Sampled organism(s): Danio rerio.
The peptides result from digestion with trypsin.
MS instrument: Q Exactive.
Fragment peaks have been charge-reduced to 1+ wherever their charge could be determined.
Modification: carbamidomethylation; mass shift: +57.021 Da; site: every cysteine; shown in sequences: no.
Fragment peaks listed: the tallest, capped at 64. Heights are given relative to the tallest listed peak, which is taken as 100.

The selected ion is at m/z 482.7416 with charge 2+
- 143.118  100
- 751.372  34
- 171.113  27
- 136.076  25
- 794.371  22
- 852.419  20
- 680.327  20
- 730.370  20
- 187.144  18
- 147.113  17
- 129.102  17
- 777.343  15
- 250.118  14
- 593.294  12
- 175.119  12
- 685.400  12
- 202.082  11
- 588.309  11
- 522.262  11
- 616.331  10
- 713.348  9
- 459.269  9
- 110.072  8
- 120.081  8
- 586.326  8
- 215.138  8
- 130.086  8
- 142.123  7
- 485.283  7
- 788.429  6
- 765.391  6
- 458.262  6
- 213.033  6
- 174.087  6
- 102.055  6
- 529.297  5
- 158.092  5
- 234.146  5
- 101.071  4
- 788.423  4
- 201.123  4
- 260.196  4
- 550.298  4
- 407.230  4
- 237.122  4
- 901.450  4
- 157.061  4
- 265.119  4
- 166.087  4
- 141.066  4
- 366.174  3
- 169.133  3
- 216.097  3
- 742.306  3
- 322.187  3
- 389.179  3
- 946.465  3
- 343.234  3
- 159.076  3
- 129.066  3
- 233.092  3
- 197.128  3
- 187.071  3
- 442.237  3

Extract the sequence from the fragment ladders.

Precursor at m/z 482.7416 and 2+, hence neutral mass 963.469 Da.

y ladder from the C-terminus, baseline water + proton = 19.018:
y1 147.113: +128.095 = K
y2 260.196: +113.083 = L/I
y3 407.230: +147.034 = M(+15.99)
y4 522.262: +115.032 = D
y5 593.294: +71.032 = A
y6 680.327: +87.033 = S
y7 794.371: +114.044 = N
Step from the last y ion to MH+: 170.10 = a gap consistent with A + V, or G + L/I

Result: <170.10>NSADM(ox)LK, incomplete where a mass is shown. Leu and Ile weigh the same, so both are written L.

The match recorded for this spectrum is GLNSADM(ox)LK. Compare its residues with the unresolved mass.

GL weighs 170.106, for the gap of 170.10.
Its calculated mass is 963.470 Da, and the precursor gives 963.469.

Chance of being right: 99%
Interpreted peaks: 147.113 -> y1+, 260.196 -> y2+, 407.230 -> y3+, 522.262 -> y4+, 593.294 -> y5+, 680.327 -> y6+, 794.371 -> y7+, 171.113 -> b2+, 129.102 -> y1-H2O+, 130.086 -> y1-NH3+, 343.234 -> y3-CH4SO+, 458.262 -> y4-CH4SO+, 529.297 -> y5-CH4SO+, 616.331 -> y6-CH4SO+, 730.370 -> y7-CH4SO+, 777.343 -> y7-NH3+, 389.179 -> y7-NH3++, 143.118 -> a2+